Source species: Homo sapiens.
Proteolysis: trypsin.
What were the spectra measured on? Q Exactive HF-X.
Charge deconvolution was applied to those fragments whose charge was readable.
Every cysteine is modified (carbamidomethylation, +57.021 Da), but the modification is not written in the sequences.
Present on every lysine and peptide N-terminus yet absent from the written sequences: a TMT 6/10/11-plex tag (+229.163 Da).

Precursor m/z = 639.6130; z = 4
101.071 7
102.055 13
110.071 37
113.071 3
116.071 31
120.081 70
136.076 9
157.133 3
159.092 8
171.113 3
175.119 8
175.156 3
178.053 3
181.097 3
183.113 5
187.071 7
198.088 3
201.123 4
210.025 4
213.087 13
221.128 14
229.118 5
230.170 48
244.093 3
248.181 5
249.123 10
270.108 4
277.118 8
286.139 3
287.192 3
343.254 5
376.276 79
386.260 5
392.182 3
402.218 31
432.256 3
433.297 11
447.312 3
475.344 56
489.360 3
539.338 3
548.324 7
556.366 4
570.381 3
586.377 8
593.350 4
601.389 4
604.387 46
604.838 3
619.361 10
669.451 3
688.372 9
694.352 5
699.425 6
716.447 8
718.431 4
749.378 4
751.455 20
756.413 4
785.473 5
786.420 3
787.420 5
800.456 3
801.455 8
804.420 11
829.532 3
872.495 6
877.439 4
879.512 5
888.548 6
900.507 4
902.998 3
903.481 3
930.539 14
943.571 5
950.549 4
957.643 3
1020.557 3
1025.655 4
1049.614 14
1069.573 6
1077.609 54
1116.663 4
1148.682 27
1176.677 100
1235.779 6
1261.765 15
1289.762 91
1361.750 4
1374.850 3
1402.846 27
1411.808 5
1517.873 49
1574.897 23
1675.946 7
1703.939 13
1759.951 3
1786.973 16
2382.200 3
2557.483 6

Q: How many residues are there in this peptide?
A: Residue count: 18.

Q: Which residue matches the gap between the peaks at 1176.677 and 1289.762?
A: Here the gap is 113.085, a match for leucine or isoleucine (L/I) with its residue mass of 113.084.

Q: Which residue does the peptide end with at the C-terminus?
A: Lysine (K).

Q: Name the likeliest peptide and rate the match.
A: GN[Deamidated]GKGGFVLLDGETFEVK (prob. 0.99)

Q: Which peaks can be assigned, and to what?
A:
102.055  E immonium
120.081  F immonium
187.071  int. GE
201.123  int. LD-28
221.128  int. TF-28
229.118  int. LD
230.170  intact tag
249.123  int. TF
277.118  int. FE
286.139  int. LDG
287.192  b1
376.276  y1
402.218  b2
475.344  y2
586.377  y3-18
604.387  y3
751.455  y4
902.998  b14(2+)
930.539  b6
1020.557  y7-18
1049.614  a7
1077.609  b7
1148.682  a8
1176.677  b8
1261.765  a9
1289.762  b9
1361.750  y10-18
1374.850  a10
1402.846  b10
1517.873  b11
1574.897  b12
1675.946  a13
1703.939  b13
1786.973  b14-18

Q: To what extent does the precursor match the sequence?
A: -0.9 ppm, based on a calculated m/z of 639.6136.

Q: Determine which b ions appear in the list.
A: b1, b2, b6, b7, b8, b9, b10, b11, b12, b13 and b14.